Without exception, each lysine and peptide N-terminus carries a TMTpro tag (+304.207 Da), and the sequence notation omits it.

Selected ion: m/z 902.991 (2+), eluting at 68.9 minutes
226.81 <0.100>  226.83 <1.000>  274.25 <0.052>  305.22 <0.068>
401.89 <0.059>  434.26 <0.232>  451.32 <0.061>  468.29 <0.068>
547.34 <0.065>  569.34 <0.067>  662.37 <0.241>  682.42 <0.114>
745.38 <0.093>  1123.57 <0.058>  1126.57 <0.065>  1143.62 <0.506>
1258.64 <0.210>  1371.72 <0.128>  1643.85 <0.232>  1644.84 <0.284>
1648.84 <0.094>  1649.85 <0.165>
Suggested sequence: EIN[+0.9840]QFGEITPVPR
Match confidence: very high
Close rivals: n/a
Bond coverage: 6 of 12
Peaks accounted for:
468.29  y4
569.34  y5
682.42  y6
1143.62  y10
1258.64  y11
1371.72  y12
434.26  b1
547.34  b2
662.37  b3
1123.57  b7
1126.57  y10-NH3
305.22  tag ion

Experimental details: The digestion used trypsin. Which instrument? Orbitrap Fusion Lumos.